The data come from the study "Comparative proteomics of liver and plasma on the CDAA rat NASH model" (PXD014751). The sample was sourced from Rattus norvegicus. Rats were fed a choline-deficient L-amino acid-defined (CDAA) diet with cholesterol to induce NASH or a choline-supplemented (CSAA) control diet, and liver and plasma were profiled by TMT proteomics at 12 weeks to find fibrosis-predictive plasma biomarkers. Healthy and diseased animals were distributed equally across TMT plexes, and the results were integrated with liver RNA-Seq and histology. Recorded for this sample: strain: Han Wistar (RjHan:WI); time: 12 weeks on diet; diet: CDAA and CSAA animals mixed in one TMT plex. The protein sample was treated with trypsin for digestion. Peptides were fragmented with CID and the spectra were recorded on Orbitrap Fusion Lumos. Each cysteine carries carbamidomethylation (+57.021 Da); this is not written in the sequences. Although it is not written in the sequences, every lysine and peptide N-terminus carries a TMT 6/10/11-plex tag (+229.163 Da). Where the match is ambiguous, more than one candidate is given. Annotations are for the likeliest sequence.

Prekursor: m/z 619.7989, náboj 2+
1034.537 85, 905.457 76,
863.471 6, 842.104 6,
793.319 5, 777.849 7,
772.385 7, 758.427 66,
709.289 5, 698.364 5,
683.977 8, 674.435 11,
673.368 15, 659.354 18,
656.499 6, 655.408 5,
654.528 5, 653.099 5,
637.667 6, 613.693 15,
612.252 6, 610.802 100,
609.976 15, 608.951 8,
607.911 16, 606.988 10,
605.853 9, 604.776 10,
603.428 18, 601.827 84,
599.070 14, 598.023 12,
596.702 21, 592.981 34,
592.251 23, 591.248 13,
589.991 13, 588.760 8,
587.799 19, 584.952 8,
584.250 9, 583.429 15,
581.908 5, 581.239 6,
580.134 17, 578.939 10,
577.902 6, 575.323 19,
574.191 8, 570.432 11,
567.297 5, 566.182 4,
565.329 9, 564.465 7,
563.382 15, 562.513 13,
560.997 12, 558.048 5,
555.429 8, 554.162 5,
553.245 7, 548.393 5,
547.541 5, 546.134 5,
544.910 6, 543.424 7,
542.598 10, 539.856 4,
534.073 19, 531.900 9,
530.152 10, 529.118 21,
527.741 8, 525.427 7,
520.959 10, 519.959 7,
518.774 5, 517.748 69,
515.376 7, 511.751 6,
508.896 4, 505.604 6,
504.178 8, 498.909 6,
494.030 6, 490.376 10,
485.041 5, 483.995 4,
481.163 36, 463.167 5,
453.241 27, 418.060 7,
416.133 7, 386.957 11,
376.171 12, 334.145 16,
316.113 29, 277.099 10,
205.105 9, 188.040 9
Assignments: y(1) at 205.105, y(2) at 334.145, y(3)-H2O at 463.167, y(3) at 481.163, precursor-CH4SO 2+ at 587.799, precursor-H2O 2+ at 610.802, b(4) at 659.354, y(5) at 709.289, b(5) at 758.427, b(6) at 905.457, b(7) at 1034.537
Matches:
1) SVNEVM[+15.9949]EW [firm, 99%]
Modifications: oxidation on M6 | Mass error: -1.6 ppm | Matched intensity: 30% | Cleavages seen: 5 of 7 | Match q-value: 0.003 | Protein's organism: Rattus norvegicus | Peptide ends: one end was not made by the enzyme